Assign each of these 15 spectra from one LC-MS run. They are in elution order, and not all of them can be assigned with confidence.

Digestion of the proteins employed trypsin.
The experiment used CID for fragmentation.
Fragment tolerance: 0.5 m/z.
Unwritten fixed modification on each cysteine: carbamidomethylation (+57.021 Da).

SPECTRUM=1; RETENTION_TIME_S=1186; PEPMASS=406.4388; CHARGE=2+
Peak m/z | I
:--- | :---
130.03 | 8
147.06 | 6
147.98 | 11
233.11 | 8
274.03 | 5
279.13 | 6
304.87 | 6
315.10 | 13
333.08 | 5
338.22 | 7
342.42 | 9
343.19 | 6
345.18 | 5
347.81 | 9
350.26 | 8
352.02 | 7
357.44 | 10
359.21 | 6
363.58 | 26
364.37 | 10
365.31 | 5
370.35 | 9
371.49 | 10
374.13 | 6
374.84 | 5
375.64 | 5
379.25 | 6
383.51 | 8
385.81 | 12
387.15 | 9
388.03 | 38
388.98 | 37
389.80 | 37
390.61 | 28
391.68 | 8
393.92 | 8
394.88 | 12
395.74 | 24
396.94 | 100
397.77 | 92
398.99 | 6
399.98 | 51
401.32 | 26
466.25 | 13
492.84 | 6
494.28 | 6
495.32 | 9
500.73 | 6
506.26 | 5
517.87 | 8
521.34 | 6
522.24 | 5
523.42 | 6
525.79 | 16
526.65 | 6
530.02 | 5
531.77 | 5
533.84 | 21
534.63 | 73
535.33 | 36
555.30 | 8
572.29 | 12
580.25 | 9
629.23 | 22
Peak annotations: none made
Suggested sequence: unknown

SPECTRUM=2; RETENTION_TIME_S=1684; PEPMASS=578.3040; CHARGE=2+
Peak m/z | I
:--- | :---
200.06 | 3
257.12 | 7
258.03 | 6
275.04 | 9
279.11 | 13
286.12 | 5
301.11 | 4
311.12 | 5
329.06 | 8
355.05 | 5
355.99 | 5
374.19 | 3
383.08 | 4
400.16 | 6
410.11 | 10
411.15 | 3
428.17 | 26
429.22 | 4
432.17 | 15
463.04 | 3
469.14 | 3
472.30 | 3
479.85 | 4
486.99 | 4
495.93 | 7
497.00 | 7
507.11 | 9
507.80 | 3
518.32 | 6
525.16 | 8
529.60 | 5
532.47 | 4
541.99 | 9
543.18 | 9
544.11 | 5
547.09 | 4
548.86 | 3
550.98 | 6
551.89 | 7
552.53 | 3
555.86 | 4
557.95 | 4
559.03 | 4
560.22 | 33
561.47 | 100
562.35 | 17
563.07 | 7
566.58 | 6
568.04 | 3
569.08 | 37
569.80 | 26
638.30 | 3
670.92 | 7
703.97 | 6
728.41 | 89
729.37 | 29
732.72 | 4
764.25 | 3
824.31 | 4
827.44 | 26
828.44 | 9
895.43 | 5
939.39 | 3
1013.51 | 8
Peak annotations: 518.32 = y5, 728.41 = y7, 827.44 = y8, 1013.51 = y10, 543.18 = y11²⁺, 200.06 = b3, 329.06 = b4, 428.17 = b5, 525.16 = b6, 638.30 = b7, 311.12 = b4-H2O, 410.11 = b5-H2O, 301.11 = a4, 400.16 = a5, 507.11 = y10²⁺ or b6-H2O, 569.08 = prec-H2O²⁺, 411.15 = b5-H2O 13C, 429.22 = b5 13C, 729.37 = y7 13C, 828.44 = y8 13C
Suggested sequence: AAGEVPLGQADK - highly likely
Chemical formula: C49H82N14O18; Monoisotopic mass: 1154.5932 Da; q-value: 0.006

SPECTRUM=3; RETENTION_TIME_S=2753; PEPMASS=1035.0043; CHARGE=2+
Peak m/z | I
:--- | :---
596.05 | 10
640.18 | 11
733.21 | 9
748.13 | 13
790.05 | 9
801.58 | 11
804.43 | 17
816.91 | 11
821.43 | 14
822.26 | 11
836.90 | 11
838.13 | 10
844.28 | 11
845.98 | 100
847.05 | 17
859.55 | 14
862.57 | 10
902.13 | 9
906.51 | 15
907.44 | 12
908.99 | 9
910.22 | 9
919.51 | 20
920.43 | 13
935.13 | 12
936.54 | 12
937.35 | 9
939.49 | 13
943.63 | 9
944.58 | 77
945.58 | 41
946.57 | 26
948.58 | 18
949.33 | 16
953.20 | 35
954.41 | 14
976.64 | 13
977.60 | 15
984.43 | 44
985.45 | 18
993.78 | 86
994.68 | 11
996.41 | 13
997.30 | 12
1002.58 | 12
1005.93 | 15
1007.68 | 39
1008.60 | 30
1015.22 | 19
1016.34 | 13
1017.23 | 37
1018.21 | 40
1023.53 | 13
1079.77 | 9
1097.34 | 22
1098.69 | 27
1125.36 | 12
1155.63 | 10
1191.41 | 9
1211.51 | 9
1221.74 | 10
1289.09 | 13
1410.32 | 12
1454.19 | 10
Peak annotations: 821.43 = y9, 984.43 = y10, 1097.34 = y11, 935.13 = y18²⁺, 859.55 = b8, 804.43 = y9-NH3 or y16-H2O²⁺, 985.45 = y10 13C
Suggested sequence: VTQDDQATLLYSSGTTGPSK - more likely than not

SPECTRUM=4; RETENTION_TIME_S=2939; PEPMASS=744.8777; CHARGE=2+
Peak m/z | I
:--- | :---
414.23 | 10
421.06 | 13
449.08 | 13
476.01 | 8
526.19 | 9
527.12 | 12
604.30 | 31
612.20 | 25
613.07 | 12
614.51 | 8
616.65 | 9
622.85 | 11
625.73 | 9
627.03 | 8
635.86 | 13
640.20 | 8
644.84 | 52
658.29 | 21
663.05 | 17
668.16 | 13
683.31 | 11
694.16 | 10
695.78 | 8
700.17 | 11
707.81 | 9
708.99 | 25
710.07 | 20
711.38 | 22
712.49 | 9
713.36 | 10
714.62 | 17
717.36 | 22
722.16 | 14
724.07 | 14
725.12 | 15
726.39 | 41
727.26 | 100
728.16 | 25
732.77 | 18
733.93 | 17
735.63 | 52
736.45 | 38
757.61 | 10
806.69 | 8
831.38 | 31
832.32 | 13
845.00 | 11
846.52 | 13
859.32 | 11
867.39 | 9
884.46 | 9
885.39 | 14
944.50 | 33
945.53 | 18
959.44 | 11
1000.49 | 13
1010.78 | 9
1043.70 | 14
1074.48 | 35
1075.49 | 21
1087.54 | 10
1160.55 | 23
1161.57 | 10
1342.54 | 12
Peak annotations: 604.30 = y5, 717.36 = y6, 831.38 = y7, 944.50 = y8, 1160.55 = y10, 644.84 = y11²⁺, 658.29 = b6, 885.39 = b8, 1000.49 = b9, 1342.54 = b12, 867.39 = b8-H2O, 1087.54 = a10, 735.63 = prec-H2O²⁺, 832.32 = y7 13C, 945.53 = y8 13C, 1161.57 = y10 13C
Suggested sequence: SIQSEINIDDVQK - highly likely
Chemical formula: C62H105N17O25; Monoisotopic mass: 1487.7468 Da; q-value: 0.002

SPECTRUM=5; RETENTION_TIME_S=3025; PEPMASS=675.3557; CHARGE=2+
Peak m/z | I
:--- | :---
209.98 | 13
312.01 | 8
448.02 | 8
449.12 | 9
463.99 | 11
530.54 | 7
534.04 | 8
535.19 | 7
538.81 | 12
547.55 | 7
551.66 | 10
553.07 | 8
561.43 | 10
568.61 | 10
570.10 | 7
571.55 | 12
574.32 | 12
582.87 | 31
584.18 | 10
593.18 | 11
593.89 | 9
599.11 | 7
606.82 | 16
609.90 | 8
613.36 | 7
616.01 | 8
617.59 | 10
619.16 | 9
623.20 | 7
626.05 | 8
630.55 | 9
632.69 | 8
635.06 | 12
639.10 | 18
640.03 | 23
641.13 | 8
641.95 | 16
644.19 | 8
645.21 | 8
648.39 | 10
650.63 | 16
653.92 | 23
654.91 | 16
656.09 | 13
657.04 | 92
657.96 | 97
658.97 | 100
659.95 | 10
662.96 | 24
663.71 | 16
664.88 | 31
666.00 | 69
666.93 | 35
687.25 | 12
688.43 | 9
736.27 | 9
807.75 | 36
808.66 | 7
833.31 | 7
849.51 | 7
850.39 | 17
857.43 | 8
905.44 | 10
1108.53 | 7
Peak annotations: none made
Suggested sequence: no reliable match

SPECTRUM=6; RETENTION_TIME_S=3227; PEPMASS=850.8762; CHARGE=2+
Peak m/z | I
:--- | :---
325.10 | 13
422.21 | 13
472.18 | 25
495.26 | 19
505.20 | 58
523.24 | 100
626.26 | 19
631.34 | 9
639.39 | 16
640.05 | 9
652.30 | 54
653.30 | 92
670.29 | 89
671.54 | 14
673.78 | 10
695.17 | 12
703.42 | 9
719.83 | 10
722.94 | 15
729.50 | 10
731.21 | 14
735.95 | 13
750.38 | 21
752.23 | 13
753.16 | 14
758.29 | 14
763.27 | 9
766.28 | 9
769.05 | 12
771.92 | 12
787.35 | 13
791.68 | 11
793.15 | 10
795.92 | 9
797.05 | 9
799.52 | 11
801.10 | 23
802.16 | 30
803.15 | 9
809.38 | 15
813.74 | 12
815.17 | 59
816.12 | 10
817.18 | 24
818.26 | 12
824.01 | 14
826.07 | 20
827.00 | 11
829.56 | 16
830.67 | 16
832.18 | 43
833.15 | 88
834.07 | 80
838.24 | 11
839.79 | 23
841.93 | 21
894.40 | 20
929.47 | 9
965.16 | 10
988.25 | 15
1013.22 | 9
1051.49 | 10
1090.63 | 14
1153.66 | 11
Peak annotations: none made
Suggested sequence: unidentified

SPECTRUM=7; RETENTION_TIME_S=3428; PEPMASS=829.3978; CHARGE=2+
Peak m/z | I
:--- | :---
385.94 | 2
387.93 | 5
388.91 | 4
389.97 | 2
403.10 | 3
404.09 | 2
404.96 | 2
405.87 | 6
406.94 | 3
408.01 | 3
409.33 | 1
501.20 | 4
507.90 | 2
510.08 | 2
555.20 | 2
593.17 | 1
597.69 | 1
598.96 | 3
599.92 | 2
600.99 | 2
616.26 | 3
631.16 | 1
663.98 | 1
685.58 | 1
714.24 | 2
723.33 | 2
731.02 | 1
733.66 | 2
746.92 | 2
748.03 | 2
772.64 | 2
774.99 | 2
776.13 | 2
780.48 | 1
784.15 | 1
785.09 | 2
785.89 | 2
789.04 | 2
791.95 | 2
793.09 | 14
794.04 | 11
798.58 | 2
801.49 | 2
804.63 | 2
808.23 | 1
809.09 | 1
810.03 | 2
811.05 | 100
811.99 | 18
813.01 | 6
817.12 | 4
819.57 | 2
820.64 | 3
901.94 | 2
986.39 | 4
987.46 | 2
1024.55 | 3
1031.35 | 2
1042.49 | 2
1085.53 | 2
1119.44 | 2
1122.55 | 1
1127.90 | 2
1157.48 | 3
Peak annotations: 501.20 = y4, 616.26 = y5, 986.39 = y9, 1085.53 = y10, 1042.49 = b10, 1157.48 = b11, 555.20 = b5-H2O, 1024.55 = b10-H2O, 987.46 = y9 13C
Suggested sequence: EESNLVADLADPEQK - more likely than not

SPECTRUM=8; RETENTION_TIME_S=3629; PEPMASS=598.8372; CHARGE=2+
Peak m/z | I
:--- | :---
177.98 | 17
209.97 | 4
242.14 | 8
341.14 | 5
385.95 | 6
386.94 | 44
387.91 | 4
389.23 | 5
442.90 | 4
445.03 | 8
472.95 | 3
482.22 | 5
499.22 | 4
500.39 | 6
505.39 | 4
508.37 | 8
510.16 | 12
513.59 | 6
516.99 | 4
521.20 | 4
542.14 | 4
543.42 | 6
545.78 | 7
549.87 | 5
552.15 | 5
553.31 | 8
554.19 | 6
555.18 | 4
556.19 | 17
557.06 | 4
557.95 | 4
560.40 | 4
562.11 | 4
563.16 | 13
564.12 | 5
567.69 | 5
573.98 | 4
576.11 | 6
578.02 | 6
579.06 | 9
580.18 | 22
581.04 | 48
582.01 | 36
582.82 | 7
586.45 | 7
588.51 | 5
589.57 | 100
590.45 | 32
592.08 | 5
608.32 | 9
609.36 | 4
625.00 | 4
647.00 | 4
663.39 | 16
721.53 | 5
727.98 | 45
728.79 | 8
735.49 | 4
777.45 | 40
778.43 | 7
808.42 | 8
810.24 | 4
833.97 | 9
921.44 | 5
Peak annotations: 608.32 = y5, 721.53 = y6, 808.42 = y7, 921.44 = y8, 389.23 = b3, 242.14 = y2-H2O, 589.57 = prec-H2O²⁺, 609.36 = y5 13C
Suggested sequence: QFLSLYQGLK - less likely

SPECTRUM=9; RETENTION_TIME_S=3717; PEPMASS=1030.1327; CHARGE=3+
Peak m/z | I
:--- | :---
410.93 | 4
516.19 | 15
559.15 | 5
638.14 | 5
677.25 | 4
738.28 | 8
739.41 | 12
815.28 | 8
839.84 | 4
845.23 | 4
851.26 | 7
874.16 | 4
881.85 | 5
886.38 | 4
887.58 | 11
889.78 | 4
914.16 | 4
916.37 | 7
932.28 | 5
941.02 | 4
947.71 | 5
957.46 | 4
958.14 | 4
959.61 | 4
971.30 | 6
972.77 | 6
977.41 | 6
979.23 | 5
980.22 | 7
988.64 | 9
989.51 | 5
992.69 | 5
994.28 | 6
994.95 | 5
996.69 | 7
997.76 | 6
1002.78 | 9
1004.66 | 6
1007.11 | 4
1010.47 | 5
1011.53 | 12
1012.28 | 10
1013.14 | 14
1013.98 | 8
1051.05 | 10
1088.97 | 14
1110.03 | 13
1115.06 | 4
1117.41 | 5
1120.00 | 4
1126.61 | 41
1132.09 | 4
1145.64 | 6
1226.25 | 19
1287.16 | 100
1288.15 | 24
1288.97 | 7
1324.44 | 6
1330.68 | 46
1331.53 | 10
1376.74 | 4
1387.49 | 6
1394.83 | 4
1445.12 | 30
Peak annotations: 677.25 = y6, 1117.41 = y10, 1110.03 = y19²⁺, 1145.64 = y20²⁺, 1287.16 = y23²⁺, 1330.68 = y24²⁺, 887.58 = y24³⁺, 1445.12 = y26²⁺, 516.19 = b5
Suggested sequence: SLDLSPDAAVEEEEEVEEPEVDEKESGK - highly likely
Chemical formula: C128H202N30O58; Monoisotopic mass: 3087.3779 Da; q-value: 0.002

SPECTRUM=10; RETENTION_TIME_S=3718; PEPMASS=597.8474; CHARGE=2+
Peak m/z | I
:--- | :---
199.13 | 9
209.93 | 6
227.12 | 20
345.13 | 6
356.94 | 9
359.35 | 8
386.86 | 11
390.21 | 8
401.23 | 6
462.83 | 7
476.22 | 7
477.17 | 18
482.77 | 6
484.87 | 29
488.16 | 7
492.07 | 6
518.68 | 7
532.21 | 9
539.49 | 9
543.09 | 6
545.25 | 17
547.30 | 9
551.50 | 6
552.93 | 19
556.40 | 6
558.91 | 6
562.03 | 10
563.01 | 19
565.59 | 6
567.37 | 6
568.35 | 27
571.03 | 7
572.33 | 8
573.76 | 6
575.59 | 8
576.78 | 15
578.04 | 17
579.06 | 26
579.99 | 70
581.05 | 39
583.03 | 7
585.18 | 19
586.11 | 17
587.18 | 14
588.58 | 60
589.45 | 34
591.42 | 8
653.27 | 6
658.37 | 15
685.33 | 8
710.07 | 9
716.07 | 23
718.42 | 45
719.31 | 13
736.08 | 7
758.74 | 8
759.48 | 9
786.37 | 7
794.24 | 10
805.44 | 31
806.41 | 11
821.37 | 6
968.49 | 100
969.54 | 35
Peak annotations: 401.23 = y3, 718.42 = y6, 805.44 = y7, 968.49 = y8, 484.87 = y8²⁺, 227.12 = b2, 390.21 = b3, 477.17 = b4, 794.24 = b7, 547.30 = y4-NH3, 556.40 = b5-H2O, 199.13 = a2, 588.58 = prec-H2O²⁺, 719.31 = y6 13C, 806.41 = y7 13C, 969.54 = y8 13C
Suggested sequence: LLYSPGYLLR - about even

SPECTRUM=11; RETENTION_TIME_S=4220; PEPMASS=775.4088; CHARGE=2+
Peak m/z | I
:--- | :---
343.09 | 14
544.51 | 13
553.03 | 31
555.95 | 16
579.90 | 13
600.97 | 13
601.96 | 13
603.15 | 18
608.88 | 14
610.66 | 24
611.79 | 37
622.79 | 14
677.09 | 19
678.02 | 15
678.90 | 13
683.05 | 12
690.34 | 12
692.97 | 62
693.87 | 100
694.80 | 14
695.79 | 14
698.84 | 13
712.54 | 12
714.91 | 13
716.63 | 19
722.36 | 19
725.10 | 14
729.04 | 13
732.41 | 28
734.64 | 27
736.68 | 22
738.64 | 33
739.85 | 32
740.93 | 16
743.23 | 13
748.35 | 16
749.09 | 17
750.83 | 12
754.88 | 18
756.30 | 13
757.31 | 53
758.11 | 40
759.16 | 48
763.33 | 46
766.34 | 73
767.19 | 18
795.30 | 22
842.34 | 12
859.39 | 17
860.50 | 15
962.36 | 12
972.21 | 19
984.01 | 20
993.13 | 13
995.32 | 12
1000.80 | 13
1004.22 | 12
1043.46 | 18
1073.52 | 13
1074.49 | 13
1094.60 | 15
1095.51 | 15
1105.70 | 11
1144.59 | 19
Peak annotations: 1094.60 = y10, 343.09 = b3, 743.23 = b7, 766.34 = prec-H2O²⁺
Suggested sequence: NDLLTEGTFALVEK - less likely

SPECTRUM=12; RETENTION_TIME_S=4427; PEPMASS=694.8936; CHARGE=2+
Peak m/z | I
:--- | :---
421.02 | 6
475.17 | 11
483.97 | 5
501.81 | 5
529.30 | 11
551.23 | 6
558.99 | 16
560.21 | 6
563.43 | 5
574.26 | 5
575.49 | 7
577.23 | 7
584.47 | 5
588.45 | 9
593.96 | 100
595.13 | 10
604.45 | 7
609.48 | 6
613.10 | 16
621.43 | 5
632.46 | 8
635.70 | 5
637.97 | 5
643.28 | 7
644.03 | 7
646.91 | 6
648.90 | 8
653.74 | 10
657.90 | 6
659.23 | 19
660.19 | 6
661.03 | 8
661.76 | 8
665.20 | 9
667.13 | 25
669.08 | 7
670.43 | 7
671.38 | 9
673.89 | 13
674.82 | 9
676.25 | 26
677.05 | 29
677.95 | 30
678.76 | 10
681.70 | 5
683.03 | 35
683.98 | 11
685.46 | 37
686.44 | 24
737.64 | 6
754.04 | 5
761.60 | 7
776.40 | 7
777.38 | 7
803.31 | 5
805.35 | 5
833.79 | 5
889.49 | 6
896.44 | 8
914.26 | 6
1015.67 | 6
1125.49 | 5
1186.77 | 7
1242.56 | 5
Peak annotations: 475.17 = y4, 588.45 = y5, 776.40 = y7, 889.49 = y8, 501.81 = y9²⁺, 593.96 = y11²⁺, 613.10 = b6, 670.43 = b7, 1242.56 = b12, 896.44 = b9-H2O, 1125.49 = b11-H2O, 685.46 = prec-H2O²⁺
Suggested sequence: TTPSLLGMLTQVK - almost certain
Chemical formula: C61H109N15O19S; Monoisotopic mass: 1387.7745 Da; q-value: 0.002

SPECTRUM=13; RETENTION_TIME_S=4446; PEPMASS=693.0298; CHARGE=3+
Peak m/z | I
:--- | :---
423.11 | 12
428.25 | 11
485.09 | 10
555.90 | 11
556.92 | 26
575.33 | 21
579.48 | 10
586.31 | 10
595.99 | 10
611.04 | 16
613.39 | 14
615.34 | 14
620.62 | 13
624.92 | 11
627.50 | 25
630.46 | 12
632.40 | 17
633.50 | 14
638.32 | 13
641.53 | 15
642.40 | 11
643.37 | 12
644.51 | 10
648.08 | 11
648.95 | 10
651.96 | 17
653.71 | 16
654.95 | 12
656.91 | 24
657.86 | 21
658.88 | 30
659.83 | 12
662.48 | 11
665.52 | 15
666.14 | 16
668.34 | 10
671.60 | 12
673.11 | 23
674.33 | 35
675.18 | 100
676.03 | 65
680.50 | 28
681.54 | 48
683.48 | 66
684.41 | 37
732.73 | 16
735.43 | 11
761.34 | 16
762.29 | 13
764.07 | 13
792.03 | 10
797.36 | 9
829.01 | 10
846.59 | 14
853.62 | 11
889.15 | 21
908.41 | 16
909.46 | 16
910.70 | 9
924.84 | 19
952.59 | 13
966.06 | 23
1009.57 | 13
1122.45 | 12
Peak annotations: 423.11 = y3, 735.43 = y6, 846.59 = y15²⁺, 615.34 = b12²⁺, 764.07 = b15²⁺, 909.46 = b17²⁺, 966.06 = b18²⁺
Suggested sequence: ASNLVDNQGLGCIALQYIK - about even

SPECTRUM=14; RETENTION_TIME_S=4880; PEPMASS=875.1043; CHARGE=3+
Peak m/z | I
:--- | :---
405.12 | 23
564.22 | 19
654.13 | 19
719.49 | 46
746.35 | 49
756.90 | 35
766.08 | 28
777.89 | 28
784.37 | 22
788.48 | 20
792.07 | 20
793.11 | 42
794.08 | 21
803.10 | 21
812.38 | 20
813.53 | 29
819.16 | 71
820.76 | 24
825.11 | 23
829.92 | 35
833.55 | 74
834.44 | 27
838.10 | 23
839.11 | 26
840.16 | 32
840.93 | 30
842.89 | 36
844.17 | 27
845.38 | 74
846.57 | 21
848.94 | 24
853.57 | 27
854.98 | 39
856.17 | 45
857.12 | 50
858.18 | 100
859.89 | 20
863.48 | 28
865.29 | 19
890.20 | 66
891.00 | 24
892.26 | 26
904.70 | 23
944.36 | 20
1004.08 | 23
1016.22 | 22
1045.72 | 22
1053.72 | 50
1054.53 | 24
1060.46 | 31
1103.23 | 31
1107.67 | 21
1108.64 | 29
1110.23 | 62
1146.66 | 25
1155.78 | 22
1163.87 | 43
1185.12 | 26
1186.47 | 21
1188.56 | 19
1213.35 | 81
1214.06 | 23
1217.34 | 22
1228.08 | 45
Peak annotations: 405.12 = y3, 746.35 = y6, 845.38 = y7, 1163.87 = y21²⁺, 1213.35 = y22²⁺, 833.55 = b16²⁺, 890.20 = b17²⁺, 1004.08 = b19²⁺, 1053.72 = b20²⁺, 1110.23 = b21²⁺, 846.57 = y7 13C
Suggested sequence: VVVGSEDLAANHDVMQIVEVLDDR - more likely than not

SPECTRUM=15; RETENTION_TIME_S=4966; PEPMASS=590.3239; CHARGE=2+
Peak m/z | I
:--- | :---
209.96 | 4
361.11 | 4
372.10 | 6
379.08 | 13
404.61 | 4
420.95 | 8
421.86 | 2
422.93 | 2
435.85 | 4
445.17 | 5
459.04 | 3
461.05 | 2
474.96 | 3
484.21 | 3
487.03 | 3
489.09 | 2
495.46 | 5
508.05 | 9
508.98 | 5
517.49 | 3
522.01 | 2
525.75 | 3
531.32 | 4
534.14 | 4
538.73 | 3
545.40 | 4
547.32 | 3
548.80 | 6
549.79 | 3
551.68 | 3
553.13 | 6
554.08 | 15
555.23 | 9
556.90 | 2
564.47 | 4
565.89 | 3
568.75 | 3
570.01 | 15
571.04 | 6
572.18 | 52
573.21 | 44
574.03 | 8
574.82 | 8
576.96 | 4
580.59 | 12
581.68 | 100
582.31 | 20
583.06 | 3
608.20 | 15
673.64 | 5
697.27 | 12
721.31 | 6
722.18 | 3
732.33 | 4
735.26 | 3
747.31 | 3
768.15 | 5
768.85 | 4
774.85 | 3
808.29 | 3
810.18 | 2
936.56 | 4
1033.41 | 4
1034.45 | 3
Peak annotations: 445.17 = y4, 608.20 = y5, 721.31 = y6, 361.11 = y6²⁺, 808.29 = y7, 404.61 = y7²⁺, 372.10 = b3, 459.04 = b4, 572.18 = b5, 735.26 = b6, 1033.41 = b9, 554.08 = b5-H2O, 581.68 = prec-H2O²⁺, 582.31 = prec-NH3²⁺, 722.18 = y6 13C, 1034.45 = b9 13C
Suggested sequence: [Gln->pyro-Glu]-QFLSLYQGLK - more likely than not